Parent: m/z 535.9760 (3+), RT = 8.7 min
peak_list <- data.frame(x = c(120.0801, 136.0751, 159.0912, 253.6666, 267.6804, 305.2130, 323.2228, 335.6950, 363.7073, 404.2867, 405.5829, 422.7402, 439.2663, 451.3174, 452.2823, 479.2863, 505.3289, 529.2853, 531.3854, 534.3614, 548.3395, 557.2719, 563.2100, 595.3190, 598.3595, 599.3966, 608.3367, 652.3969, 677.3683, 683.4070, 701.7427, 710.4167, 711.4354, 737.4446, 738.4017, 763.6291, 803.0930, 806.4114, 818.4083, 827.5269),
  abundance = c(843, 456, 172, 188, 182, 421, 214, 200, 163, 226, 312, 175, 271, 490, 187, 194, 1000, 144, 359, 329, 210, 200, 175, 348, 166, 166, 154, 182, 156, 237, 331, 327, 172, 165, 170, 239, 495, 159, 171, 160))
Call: [TMTpro]-SIFENLM[Oxidation]K[TMTpro] (99%)
Chemical formula: C60[13C]14H122N12[15N]4O20S
Calculated monoisotopic mass: 1604.9093 Da
Matched intensity: 30%
Cleavages seen: 5 of 7
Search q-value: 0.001
From protein: Phosphatidylinositol-3,5-bisphosphate 3-phosphatase MTMR2 (MTMR2, Q13614)
Location: 174-181
Organism: Homo sapiens
Measured neutral mass: 1604.906 Da
Residues whose order the peaks leave open: S1-I2, E4-N5
Fragment annotation:
ion	m/z
immonium F	120.0801
whole tag	305.2130
y1	451.3174
b2	505.3289
y2	598.3595
b3	652.3969
y3	711.4354

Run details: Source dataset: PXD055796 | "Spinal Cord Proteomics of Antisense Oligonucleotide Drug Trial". Sample source (organism): Homo sapiens. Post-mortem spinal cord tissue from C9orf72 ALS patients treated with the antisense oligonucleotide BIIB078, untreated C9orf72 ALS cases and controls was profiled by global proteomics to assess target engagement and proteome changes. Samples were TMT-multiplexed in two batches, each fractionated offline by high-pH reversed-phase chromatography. Recorded for this sample: run type: fraction series; material: spinal cord tissue; extract: high-pH reversed-phase peptide fraction; fraction: 24. The peptides result from digestion with trypsin. Spectra were recorded on Orbitrap Astral using HCD fragmentation.